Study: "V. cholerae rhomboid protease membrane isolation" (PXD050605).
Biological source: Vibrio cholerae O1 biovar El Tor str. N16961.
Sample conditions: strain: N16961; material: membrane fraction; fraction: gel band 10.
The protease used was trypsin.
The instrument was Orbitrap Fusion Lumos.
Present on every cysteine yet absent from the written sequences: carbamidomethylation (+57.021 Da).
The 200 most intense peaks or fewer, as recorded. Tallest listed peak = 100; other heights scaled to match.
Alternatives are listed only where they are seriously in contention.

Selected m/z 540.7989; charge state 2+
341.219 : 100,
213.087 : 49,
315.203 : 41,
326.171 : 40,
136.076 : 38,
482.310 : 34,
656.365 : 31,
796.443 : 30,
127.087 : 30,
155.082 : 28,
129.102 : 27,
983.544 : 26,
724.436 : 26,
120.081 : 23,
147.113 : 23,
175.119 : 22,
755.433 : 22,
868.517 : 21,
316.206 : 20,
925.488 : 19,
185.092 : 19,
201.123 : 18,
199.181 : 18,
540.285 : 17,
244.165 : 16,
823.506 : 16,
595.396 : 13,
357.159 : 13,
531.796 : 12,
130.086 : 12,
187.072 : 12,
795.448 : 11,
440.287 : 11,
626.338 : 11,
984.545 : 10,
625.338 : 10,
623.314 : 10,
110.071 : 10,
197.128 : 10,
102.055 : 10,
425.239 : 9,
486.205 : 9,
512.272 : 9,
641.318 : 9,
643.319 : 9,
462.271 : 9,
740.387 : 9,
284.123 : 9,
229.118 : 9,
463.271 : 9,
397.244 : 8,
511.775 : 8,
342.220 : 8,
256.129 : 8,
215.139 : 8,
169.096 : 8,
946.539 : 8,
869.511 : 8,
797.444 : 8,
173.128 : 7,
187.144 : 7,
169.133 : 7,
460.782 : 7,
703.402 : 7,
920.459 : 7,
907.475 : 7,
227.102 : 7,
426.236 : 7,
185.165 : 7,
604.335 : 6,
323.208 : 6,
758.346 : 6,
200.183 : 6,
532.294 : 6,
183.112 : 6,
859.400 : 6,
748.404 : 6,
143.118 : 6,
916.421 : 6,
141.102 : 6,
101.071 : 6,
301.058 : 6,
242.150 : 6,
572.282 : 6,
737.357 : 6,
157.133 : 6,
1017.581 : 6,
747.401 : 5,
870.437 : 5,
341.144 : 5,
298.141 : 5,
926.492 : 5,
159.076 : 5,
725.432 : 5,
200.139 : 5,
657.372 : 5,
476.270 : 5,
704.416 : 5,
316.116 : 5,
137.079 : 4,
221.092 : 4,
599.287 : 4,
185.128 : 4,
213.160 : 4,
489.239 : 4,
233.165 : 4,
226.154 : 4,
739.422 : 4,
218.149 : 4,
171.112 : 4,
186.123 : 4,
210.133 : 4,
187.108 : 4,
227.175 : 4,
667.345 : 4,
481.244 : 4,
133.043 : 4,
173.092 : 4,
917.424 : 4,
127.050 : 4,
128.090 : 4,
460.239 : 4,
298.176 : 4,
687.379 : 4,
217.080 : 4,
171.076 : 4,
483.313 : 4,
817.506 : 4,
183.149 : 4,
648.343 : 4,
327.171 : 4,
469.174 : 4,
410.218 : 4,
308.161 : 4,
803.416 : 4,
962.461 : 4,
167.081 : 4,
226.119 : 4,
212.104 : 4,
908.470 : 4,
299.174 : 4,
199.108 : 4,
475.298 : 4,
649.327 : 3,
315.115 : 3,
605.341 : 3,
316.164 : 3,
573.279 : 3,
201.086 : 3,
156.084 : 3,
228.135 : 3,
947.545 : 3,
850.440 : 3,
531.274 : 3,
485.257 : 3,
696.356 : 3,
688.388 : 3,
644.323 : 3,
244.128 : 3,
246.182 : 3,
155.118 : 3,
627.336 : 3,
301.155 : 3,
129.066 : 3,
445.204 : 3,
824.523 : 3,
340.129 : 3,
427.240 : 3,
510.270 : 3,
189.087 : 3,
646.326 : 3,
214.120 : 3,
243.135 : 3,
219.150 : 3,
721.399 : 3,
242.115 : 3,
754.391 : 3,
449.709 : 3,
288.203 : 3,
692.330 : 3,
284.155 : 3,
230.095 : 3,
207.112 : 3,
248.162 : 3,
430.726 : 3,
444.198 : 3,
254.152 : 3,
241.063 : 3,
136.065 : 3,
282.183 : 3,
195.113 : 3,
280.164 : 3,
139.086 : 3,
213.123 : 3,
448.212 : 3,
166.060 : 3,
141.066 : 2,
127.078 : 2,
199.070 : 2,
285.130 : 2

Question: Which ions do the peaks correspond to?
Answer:
147.113: y1
244.165: y2
341.219: y3
440.287: y4
656.365: y6
755.433: y7
868.517: y8
983.544: y9
213.087: b2
326.171: b3
425.239: b4
512.272: b5
641.318: b6
740.387: b7
129.102: y1-H2O
130.086: y1-NH3
226.154: y2-H2O
323.208: y3-H2O
308.161: b3-H2O
185.092: a2
298.176: a3
397.244: a4
531.796: prec-H2O++
102.055: imm E
327.171: b3 13C
342.220: y3 13C
532.294: prec-H2O++ 13C
657.372: y6 13C
984.545: y9 13C

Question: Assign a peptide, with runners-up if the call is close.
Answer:
1. PDLVSEVPPK, 99%

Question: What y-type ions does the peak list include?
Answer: y1, y2, y3, y4, y6, y7, y8 and y9.

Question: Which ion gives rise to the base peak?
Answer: At m/z 341.219: y3, corresponding to the last 3 residues (PPK), charge 1+.

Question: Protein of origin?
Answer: Iron-containing alcohol dehydrogenase family protein RfbM (VC_0250, Q9KVA0), residues 180 to 189.

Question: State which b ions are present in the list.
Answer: b2, b3, b4, b5, b6 and b7.